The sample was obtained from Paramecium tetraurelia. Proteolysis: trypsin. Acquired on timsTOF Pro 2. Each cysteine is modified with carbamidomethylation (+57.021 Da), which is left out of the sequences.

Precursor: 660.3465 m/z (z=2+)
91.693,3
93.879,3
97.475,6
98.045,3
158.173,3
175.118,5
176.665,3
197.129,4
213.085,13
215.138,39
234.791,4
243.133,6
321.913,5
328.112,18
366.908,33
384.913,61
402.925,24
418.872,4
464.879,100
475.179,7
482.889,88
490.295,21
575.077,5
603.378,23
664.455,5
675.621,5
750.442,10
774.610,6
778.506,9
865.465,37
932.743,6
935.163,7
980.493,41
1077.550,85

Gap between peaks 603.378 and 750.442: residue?
The gap amounts to 147.064; the matching residue is phenylalanine (F) at residue mass 147.068.

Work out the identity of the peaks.
y1 175.118; a2 215.138; b2 243.133; internal PDD 328.112; internal PDDF 475.179; y4 490.295; y5 603.378; y6 750.442; y7 865.465; y8 980.493; y9 1077.550

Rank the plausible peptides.
ELPDDFITTIR
Probability: 0.99